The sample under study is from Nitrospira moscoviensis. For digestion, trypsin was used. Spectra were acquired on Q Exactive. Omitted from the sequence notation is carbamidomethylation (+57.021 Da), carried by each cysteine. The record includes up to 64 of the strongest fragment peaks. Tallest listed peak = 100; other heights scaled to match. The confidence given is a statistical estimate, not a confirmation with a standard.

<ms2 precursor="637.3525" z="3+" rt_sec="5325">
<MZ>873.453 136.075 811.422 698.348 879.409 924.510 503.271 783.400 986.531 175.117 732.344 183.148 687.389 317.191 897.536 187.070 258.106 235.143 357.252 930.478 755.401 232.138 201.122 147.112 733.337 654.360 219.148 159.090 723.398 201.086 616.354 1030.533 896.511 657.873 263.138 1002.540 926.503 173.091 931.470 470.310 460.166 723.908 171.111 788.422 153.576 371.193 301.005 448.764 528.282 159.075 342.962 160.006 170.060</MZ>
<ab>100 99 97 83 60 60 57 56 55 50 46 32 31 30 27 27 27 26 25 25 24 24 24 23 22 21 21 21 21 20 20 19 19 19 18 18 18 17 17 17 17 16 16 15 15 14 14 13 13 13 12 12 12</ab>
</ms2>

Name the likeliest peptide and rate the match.
VTRPEDLIIGEAIWAAR
Confidence: 0.99
Alternative assignments: nothing close

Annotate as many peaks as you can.
159.075 → int. GE-CO
159.090 → imm W
171.111 → int. IG
173.091 → int. EA-CO
175.117 → y1
187.070 → int. GE
201.086 → int. EA
201.122 → b2
258.106 → int. GEA
317.191 → y3
371.193 → int. IGEA
503.271 → y4
616.354 → y5
687.389 → y6
698.348 → b6
788.422 → b14-H2O++
811.422 → b7
873.453 → y8
896.511 → a8
924.510 → b8
986.531 → y9